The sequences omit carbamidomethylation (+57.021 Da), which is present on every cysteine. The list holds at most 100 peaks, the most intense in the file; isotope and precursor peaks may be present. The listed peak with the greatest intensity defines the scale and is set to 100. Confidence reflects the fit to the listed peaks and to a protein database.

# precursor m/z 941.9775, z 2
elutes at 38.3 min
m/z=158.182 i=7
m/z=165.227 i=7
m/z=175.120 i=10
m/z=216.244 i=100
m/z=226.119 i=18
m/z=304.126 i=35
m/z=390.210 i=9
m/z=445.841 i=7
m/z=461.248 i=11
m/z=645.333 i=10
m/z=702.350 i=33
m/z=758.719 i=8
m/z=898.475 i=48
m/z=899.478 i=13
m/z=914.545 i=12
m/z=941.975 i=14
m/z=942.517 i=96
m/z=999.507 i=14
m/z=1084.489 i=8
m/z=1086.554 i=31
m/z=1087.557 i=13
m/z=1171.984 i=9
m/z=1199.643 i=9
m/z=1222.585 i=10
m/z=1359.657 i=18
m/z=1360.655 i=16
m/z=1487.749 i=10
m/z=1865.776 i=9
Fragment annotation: {"175.120": "y1 +R", "390.210": "y3 +SQ", "461.248": "y4 +A", "645.333": "y6 +PS", "702.350": "y7 +G", "898.475": "y9 +PV", "999.507": "y10 +T", "1086.554": "y11 +S", "1199.643": "y12 +I", "1359.657": "y13 +C", "1487.749": "y14 +Q", "941.975": "precursor^2+", "226.119": "PQ internal", "899.478": "y9 isotope", "1087.557": "y11 isotope", "1360.655": "y13 isotope"}
Likeliest peptide: IGPQQCISTPVGPSASQR
Reliability: 99%
Backbone bonds with an ion: 11 of 17
Protein's organism: Bos taurus

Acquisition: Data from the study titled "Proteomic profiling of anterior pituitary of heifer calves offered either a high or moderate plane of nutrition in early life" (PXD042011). The sample derives from Bos taurus. Sample details: material: anterior pituitary; treatment: high plane of nutrition; time: 21 weeks of age. The proteins underwent trypsin digestion. Instrument: Q Exactive HF (fragmentation by HCD).